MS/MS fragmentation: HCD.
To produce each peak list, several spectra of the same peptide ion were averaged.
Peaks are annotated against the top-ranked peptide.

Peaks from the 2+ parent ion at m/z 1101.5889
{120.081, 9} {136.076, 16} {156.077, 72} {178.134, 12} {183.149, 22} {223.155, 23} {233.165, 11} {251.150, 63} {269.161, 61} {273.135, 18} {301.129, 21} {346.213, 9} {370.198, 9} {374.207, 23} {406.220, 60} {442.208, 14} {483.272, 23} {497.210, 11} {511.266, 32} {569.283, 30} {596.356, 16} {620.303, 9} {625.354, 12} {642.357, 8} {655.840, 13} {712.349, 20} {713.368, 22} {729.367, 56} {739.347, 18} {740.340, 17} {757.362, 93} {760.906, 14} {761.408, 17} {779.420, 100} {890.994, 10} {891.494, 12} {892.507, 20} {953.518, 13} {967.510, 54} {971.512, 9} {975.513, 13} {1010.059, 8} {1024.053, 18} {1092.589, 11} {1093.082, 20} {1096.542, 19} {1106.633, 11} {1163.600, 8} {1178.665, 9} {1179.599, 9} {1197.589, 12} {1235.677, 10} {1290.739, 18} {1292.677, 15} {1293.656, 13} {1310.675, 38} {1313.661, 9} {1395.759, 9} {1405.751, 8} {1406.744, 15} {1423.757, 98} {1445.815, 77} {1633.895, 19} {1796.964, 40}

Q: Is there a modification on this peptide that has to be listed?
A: No.

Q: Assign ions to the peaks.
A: 120.081 Imm-F, 136.076 Imm-Y, 156.077 y1, 233.165 a2, 251.150 y2-H2O, 269.161 y2, 273.135 int. YH-CO, 301.129 int. YH, 374.207 int. PLY, 406.220 y3, 511.266 int. PLYH, 569.283 y4, 620.303 b6, 655.840 b12(2+), 729.367 a7, 739.347 b7-H2O, 740.340 b7-NH3, 757.362 b7, 760.906 b14(2+), 761.408 b14(2+) iso1, 779.420 y6, 892.507 y7, 971.512 y17(2+), 1024.053 b18(2+), 1092.589 parent-H2O(2+), 1093.082 parent-NH3(2+), 1096.542 b10, 1106.633 y9, 1197.589 b11, 1235.677 y10, 1293.656 b12-NH3, 1310.675 b12, 1395.759 a13, 1405.751 b13-H2O, 1423.757 b13, 1445.815 y12, 1633.895 b15, 1796.964 b16

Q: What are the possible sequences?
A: LFSTGNHPIETLLPLYHLH (confidence 0.99)